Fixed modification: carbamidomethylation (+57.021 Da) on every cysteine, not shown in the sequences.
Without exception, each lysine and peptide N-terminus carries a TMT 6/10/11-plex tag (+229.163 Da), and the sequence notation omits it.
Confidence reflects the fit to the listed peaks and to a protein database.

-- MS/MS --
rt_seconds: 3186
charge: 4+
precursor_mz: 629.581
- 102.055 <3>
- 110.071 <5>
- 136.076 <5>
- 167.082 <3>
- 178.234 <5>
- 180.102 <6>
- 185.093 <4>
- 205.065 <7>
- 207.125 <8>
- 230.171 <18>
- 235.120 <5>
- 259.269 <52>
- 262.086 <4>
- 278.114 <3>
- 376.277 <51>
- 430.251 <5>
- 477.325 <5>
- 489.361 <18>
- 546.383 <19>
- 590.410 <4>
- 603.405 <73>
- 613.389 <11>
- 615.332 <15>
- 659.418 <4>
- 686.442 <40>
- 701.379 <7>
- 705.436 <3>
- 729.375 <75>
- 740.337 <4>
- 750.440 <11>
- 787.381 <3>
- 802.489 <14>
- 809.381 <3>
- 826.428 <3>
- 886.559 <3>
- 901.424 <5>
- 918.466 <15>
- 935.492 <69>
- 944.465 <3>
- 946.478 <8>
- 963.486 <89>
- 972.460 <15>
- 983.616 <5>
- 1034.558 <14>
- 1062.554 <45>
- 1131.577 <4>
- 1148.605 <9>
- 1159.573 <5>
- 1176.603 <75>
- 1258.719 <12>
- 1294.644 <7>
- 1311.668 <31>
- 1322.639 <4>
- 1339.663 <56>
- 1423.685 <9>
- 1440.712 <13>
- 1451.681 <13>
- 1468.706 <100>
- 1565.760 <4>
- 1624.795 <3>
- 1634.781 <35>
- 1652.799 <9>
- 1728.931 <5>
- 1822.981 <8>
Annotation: 376.277 is y1 +K | 489.361 is y2 +L | 546.383 is y3 +G | 603.405 is y4 +G | 750.440 is y5 +M(+15.99) | 430.251 is b2 +AE | 615.332 is b4 +GQ | 729.375 is b5 +N | 826.428 is b6 +P | 963.486 is b7 +H | 1062.554 is b8 +V | 1176.603 is b9 +N | 1339.663 is b10 +Y | 1468.706 is b11 +E | 1565.760 is b12 +P | 1652.799 is b13 +S | 686.442 is y5-CH4SO | 886.559 is y7-CH4SO | 983.616 is y8-CH4SO | 1159.573 is b9-NH3 | 1322.639 is b10-NH3 | 1451.681 is b11-NH3 | 1634.781 is b13-H2O | 701.379 is a5 | 935.492 is a7 | 1034.558 is a8 | 1148.605 is a9 | 1311.668 is a10 | 1440.712 is a11 | 1624.795 is a13 | 167.082 is int(PS-H2O) | 185.093 is int(PS) | 205.065 is int(M(+15.99)G) | 207.125 is int(PH-CO) | 235.120 is int(PH) | 262.086 is int(M(+15.99)GG) | 278.114 is int(NY) | 740.337 is int(PHVNYE) | 102.055 is immonium E | 110.071 is immonium H | 136.076 is immonium Y | 230.171 is whole tag
Likeliest peptide: AEGQNPHVNYEPSIM(+15.99)GGLK [0.99]
Matched intensity: 83%
Bonds covered: 16 of 18
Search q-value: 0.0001
Source protein: Catalase X (katX, P94377)
Taxon: Bacillus subtilis
Order not shown by the fragments: A1-E2, G3-Q4

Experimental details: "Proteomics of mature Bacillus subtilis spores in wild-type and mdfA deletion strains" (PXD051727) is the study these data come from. The sample was obtained from Bacillus subtilis PY79. Experimental condition: strain: PY79; material: mature spores; extract: high pH reversed-phase peptide fraction; fraction: 3. Protein cleavage by trypsin. Acquired on Orbitrap Fusion.